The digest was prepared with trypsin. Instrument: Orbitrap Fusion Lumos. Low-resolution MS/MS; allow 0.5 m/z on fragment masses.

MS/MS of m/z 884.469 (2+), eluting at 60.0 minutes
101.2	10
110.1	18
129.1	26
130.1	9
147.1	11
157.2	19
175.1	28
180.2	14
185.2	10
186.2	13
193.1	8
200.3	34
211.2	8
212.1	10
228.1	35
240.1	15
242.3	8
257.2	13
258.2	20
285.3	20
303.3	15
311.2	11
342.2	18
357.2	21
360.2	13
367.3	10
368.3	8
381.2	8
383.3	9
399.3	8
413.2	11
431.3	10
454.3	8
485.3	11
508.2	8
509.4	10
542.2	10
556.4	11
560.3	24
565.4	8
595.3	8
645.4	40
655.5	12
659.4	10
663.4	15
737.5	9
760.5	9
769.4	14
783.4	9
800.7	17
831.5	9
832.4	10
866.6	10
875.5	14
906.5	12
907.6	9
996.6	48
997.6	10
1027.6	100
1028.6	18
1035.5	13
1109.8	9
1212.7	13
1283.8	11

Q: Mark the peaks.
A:
* 175.1 = y1 +R
* 303.3 = y2 +Q
* 645.4 = y6
* 760.5 = y7 +D
* 831.5 = y8 +A
* 1027.6 = y10 +PV
* 1212.7 = y12 +GK
* 1283.8 = y13 +A
* 228.1 = b2 +NL
* 357.2 = b3 +E
* 556.4 = b5 +QA
* 157.2 = y1-H2O
* 285.3 = y2-H2O
* 399.3 = y3-NH3
* 211.2 = b2-NH3
* 595.3 = b6-H2O
* 200.3 = a2
* 485.3 = b4 or y4-H2O
* 875.5 = precursor-H2O++
* 1028.6 = y10 isotope

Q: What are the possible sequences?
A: NLEQAGKPVADAASLQR
Chance of being right: 0.99

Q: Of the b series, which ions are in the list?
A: b2, b3 and b5.

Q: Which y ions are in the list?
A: y1, y2, y6, y7, y8, y10, y12 and y13.